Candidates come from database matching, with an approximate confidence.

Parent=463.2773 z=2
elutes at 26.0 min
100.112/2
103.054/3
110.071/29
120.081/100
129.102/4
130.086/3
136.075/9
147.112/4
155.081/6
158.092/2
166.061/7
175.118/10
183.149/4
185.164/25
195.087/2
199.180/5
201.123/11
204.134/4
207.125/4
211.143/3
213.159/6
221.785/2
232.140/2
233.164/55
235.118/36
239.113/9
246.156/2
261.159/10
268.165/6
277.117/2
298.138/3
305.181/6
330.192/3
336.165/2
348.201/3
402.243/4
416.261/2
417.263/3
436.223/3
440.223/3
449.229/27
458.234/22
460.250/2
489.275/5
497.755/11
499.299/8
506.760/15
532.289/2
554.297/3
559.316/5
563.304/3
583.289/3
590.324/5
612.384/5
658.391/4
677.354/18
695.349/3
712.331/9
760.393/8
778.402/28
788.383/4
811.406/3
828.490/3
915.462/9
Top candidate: PGLVVVEGR
Match confidence: very likely
PTMs: none
Calculated mass: 924.5393 Da
Share of listed intensity explained: 6%
Bonds covered: 7 of 8
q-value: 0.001
Precursor neutral mass: 924.540 Da
Peptide ends: one end was not made by the enzyme
Residues the ladder does not order: V6-E7
Matched peaks:
| m/z | ion |
|---|---|
| 175.118 | y_1 |
| 232.140 | y_2 |
| 460.250 | y_4 |
| 559.316 | y_5 |
| 658.391 | y_6 |
| 828.490 | y_8 |
| 155.081 | b_2 |
| 268.165 | b_3 |
| 158.092 | y_1-NH3 |

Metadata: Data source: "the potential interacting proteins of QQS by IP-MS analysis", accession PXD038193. Source species: Arabidopsis thaliana. Recorded for this sample: material: anthers; time: flower stage 12-15; genotype: QQS overexpression (35S:QQS-Flag); extract: anti-FLAG immunoprecipitation. Digestion was done with trypsin. The fragmentation method was HCD, and the measurements were made on LTQ.